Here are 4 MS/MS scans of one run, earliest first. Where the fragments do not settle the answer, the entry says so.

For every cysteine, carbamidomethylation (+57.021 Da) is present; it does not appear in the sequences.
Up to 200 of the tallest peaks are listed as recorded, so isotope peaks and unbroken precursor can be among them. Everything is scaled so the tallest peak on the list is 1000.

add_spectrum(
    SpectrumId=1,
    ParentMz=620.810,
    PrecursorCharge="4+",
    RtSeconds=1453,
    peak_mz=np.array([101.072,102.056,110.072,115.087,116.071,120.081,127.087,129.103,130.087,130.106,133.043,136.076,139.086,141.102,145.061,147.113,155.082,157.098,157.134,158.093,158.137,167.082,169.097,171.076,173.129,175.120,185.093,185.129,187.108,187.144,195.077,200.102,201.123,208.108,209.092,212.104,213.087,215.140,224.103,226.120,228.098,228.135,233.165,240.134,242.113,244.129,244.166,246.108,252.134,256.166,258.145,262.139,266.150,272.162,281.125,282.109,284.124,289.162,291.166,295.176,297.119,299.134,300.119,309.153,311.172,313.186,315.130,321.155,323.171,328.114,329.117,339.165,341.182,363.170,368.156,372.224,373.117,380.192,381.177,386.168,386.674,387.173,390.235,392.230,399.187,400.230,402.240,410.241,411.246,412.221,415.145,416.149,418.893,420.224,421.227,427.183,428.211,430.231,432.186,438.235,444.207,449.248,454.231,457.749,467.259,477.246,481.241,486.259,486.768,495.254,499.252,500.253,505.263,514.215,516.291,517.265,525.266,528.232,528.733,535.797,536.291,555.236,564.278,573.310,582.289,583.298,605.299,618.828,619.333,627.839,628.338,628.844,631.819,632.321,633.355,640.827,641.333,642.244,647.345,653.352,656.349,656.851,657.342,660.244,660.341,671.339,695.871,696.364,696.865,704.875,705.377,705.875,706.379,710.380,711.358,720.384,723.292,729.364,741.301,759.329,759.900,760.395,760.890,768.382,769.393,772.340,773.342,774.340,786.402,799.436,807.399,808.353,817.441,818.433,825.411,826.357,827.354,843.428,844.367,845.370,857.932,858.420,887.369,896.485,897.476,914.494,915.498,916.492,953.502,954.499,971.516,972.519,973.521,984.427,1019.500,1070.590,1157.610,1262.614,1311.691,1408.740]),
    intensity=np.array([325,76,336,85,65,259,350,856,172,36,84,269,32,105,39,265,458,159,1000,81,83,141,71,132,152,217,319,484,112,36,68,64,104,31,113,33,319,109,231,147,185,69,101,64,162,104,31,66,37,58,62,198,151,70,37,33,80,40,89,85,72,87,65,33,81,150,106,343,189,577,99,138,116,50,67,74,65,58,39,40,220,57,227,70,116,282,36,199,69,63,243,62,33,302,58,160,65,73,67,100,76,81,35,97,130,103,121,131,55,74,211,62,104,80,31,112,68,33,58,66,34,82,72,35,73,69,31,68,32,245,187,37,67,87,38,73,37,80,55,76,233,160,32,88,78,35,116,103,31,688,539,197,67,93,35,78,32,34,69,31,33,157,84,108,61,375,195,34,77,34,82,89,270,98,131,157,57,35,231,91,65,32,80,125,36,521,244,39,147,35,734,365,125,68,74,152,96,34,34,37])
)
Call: ALSGTSPDDVQ(deam)PGPSVGPPSKDKDK
Conf.: favoured, 65%
Other candidates: ALSGTSPDDVQPGPSVGPPSKDKDK as its M+1 isotope (outside chance, 35%)
Either deamidation, or the instrument picked a heavier isotope.
What each peak is under the best match:
mz,ion
147.113,y_1
262.139,y_2
390.235,y_3
505.263,y_4
633.355,y_5
720.384,y_6
817.441,y_7
914.494,y_8
457.749,y_8^2
971.516,y_9
486.259,y_9^2
1070.590,y_10
535.797,y_10^2
1157.610,y_11
627.839,y_12^2
418.893,y_12^3
1311.691,y_13
656.349,y_13^2
1408.740,y_14
704.875,y_14^2
185.129,b_2
272.162,b_3
430.231,b_5
517.265,b_6
844.367,b_9
129.103,y_1-H2O
130.087,y_1-NH3
244.129,y_2-H2O
372.224,y_3-H2O
187.108,y_3-NH3^2
799.436,y_7-H2O
896.485,y_8-H2O
897.476,y_8-NH3
953.502,y_9-H2O
618.828,y_12-H2O^2
647.345,y_13-H2O^2
695.871,y_14-H2O^2
696.364,y_14-NH3^2
760.395,y_15-H2O^2
311.172,b_4-H2O
412.221,b_5-H2O
499.252,b_6-H2O
826.357,b_9-H2O
157.134,a_2
244.166,a_3
224.103,int GPS-H2O
228.098,int SGT-H2O
240.134,int LSG-H2O
242.113,int GPS
246.108,int SGT
252.134,int PGP
258.145,int LSG
282.109,int SPD-H2O
284.124,int Q(deam)PG
295.176,int PSK-H2O
300.119,int SPD
313.186,int PSK
328.114,int PDD
339.165,int PGPS
341.182,int GPSV
381.177,int Q(deam)PGP
410.241,int PPSK
415.145,int SPDD
427.183,int PDDV
428.211,int PSKD
438.235,int PGPSV
495.254,int PGPSVG
525.266,int PPSKD
671.339,int PSKDKD
130.106,y_1-H2O 13C
158.137,a_2 13C
329.117,int PDD 13C
411.246,int PPSK 13C
416.149,int SPDD 13C
500.253,b_6-H2O 13C
619.333,y_12-H2O^2 13C
628.338,y_12^2 13C
628.844,y_12^2 13C2
656.851,y_13^2 13C
696.865,y_14-NH3^2 13C
705.377,y_14^2 13C
705.875,y_14^2 13C2
706.379,y_14^2 13C3
760.890,y_15-H2O^2 13C
827.354,b_9-H2O 13C
845.370,b_9 13C
915.498,y_8 13C
954.499,y_9-H2O 13C
972.519,y_9 13C
973.521,y_9 13C2

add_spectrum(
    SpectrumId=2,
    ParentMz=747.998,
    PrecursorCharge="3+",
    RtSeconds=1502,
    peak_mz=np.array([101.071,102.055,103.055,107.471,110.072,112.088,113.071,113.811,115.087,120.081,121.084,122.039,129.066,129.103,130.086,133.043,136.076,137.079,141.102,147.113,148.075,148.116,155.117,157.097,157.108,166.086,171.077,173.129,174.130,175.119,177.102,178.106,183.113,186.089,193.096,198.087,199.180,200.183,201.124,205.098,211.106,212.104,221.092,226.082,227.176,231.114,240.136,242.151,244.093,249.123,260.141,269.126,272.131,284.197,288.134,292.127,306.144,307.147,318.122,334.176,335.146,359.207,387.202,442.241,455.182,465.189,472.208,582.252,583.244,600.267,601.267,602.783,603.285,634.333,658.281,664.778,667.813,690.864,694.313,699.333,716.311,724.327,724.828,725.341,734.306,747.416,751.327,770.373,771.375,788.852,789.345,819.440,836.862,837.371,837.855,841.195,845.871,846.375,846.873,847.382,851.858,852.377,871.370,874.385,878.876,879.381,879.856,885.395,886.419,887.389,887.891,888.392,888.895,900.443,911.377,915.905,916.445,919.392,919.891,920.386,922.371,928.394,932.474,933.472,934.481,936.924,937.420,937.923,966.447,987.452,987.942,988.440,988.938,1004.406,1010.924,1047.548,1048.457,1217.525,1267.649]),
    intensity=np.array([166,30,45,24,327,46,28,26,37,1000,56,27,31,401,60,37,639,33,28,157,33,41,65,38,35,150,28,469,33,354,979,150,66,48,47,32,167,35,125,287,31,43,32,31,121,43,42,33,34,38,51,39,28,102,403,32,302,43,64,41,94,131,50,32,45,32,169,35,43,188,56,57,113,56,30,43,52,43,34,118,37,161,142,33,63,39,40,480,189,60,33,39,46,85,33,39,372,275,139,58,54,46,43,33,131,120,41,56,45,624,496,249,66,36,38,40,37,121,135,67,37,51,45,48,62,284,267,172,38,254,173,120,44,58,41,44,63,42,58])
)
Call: GFTVM(ox)NENERYDAVQHCR
Conf.: secure, 99%
Other candidates: n/a
PTMs: oxidation on M5; Monoisotopic mass: 2240.9691 Da; Bonds covered: 15 of 17
What each peak is:
mz,ion
175.119,y_1
335.146,y_2
472.208,y_3
600.267,y_4
699.333,y_5
770.373,y_6
885.395,y_7
1048.457,y_8
602.783,y_9^2
724.327,y_11^2
788.852,y_12^2
845.871,y_13^2
919.392,y_14^2
205.098,b_2
306.144,b_3
157.108,y_1-H2O
318.122,y_2-NH3
455.182,y_3-NH3
582.252,y_4-H2O
583.244,y_4-NH3
292.127,y_4-NH3^2
836.862,y_13-H2O^2
837.371,y_13-NH3^2
887.389,y_14-CH4SO^2
1010.924,y_16-NH3^2
288.134,b_3-H2O
387.202,b_4-H2O
177.102,a_2
173.129,int TV-CO
183.113,int TV-H2O
201.124,int TV
226.082,int NE-H2O
231.114,int FT-H2O
244.093,int NE
249.123,int FT
101.071,Q immonium
102.055,E immonium
110.072,H immonium
112.088,R-NH3 immonium
120.081,F immonium
133.043,C(cam) immonium
136.076,Y immonium
121.084,F immonium 13C
137.079,Y immonium 13C
174.130,int TV-CO 13C
178.106,a_2 13C
307.147,b_3 13C
601.267,y_4 13C
724.828,y_11^2 13C
771.375,y_6 13C
846.375,y_13^2 13C
846.873,y_13^2 13C2
847.382,y_13^2 13C3
887.891,y_14-CH4SO^2 13C
888.392,y_14-CH4SO^2 13C2
888.895,y_14-CH4SO^2 13C3
919.891,y_14^2 13C
920.386,y_14^2 13C2

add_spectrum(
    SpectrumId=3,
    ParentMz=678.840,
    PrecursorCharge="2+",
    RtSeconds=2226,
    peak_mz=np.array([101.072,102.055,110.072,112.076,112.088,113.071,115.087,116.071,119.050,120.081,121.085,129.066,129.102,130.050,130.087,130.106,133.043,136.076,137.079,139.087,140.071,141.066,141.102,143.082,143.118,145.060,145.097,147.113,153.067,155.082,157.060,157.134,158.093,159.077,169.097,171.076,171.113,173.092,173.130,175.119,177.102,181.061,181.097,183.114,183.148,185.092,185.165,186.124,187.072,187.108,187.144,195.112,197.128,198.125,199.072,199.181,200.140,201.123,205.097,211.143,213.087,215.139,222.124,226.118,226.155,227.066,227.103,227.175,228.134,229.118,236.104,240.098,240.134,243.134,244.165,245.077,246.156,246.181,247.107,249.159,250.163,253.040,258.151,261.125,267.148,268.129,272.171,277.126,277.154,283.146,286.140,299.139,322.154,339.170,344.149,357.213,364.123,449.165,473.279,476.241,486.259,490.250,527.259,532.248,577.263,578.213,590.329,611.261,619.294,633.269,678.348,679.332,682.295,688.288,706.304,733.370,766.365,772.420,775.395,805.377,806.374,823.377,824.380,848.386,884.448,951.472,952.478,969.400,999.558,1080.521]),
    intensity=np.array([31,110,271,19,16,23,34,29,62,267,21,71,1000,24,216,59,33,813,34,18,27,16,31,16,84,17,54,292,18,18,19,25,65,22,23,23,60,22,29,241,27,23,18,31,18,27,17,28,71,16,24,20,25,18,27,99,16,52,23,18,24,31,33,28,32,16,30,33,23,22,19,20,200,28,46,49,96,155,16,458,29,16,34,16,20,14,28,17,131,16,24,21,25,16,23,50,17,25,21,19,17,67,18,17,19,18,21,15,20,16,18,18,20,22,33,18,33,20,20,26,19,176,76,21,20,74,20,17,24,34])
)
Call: YLEKGFEDEVK
Conf.: secure, 99%
Other candidates: n/a
PTMs: none; Monoisotopic mass: 1355.6609 Da; Bonds covered: 8 of 10
What each peak is:
mz,ion
147.113,y_1
246.181,y_2
490.250,y_4
619.294,y_5
766.365,y_6
823.377,y_7
951.472,y_8
476.241,y_8^2
1080.521,y_9
277.154,b_2
129.102,y_1-H2O
130.087,y_1-NH3
357.213,y_3-H2O
805.377,y_7-H2O
532.248,y_9-NH3^2
249.159,a_2
177.102,int GF-CO
186.124,int KG
201.123,int EV-CO
205.097,int GF
215.139,int LE-CO
227.066,int ED-H2O
229.118,int EV
243.134,int LE
245.077,int ED
449.165,int GFED
102.055,E immonium
120.081,F immonium
136.076,Y immonium
121.085,F immonium 13C
130.106,y_1-H2O 13C
137.079,Y immonium 13C
250.163,a_2 13C
806.374,y_7-H2O 13C
824.380,y_7 13C
952.478,y_8 13C

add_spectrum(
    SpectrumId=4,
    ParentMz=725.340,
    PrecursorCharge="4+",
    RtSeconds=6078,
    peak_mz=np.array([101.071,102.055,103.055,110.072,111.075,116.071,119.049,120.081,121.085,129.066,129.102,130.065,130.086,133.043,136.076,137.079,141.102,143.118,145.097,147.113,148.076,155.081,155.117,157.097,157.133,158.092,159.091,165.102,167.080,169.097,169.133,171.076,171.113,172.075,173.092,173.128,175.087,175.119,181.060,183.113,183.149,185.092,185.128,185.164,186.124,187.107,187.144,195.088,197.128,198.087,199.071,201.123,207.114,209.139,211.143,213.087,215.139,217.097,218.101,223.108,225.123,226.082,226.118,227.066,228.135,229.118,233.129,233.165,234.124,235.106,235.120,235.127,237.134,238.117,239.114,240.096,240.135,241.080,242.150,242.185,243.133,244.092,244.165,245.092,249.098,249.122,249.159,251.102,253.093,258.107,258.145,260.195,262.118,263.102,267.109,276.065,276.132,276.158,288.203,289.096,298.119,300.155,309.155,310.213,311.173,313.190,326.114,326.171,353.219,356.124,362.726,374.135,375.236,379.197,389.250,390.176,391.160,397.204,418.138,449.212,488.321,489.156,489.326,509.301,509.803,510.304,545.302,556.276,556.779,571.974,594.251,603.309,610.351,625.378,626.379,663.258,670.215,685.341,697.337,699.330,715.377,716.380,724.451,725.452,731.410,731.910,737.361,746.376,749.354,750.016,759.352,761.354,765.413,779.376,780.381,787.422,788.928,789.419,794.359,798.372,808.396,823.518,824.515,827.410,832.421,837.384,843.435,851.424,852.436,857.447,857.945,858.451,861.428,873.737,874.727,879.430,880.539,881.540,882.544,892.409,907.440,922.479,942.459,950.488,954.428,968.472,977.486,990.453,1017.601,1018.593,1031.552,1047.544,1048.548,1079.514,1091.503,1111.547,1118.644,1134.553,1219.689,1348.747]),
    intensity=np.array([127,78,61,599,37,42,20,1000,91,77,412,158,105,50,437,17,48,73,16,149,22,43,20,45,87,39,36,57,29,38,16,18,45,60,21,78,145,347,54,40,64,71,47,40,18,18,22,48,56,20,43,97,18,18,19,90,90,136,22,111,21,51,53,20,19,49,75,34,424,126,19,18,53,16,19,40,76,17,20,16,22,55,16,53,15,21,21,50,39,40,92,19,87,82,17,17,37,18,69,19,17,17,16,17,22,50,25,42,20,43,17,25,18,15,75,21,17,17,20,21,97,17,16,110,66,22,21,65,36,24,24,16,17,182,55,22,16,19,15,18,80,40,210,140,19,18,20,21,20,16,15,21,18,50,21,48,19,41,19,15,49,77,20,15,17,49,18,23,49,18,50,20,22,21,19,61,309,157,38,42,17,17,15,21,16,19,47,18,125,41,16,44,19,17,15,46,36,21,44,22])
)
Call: NFQDFDCQEHDIETTHGVVHVTIR as its M+1 isotope
Conf.: probable, 90%
Other candidates: n/a
PTMs: only the fixed ones; Monoisotopic mass: 2896.3199 Da; Bonds covered: 19 of 23
What each peak is:
mz,ion
175.119,y_1
288.203,y_2
389.250,y_3
488.321,y_4
625.378,y_5
313.190,y_5^2
362.726,y_6^2
242.150,y_6^3
823.518,y_7
880.539,y_8
1017.601,y_9
509.301,y_9^2
1118.644,y_10
1219.689,y_11
610.351,y_11^2
1348.747,y_12
731.410,y_13^2
788.928,y_14^2
857.447,y_15^2
571.974,y_15^3
749.354,y_19^3
798.372,y_20^3
262.118,b_2
390.176,b_3
158.092,y_1-NH3
186.124,y_3-H2O^2
977.486,y_17-NH3^2
245.092,b_2-NH3
234.124,a_2
129.102,int GV-CO
157.097,int GV
173.128,int VT-CO
183.113,int VT-H2O
187.144,int TI-CO
195.088,int HG
197.128,int TI-H2O
201.123,int VT
209.139,int VH-CO
215.139,int TI
225.123,int IE-H2O
229.118,int DI
235.106,int DF-CO
237.134,int VH
239.114,int TH
240.096,int QE-H2O
243.133,int IE
244.092,int QD
249.098,int EH-H2O
253.093,int HD
258.107,int QE
263.102,int DF
267.109,int EH
276.065,int DC
276.132,int FQ
289.096,int CQ
391.160,int FQD
418.138,int CQE
101.071,Q immonium
102.055,E immonium
110.072,H immonium
120.081,F immonium
133.043,C(cam) immonium
111.075,H immonium 13C
121.085,F immonium 13C
235.127,a_2 13C
489.326,y_4 13C
509.803,y_9^2 13C
510.304,y_9^2 13C2
626.379,y_5 13C
731.910,y_13^2 13C
824.515,y_7 13C
857.945,y_15^2 13C
858.451,y_15^2 13C2
881.540,y_8 13C
882.544,y_8 13C2

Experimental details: Taxonomy: Homo sapiens. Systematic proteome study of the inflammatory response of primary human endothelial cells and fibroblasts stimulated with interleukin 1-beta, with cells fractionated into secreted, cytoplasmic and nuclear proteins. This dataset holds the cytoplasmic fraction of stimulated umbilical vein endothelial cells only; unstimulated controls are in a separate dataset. Sample conditions: strain: HUVEC (primary human umbilical vein endothelial cells); material: endothelial cells; treatment: interleukin 1-beta; extract: cytoplasmic fraction; method: Q Exactive, data-dependent acquisition, label-free. Proteolysis: trypsin. The spectra were recorded with HCD fragmentation.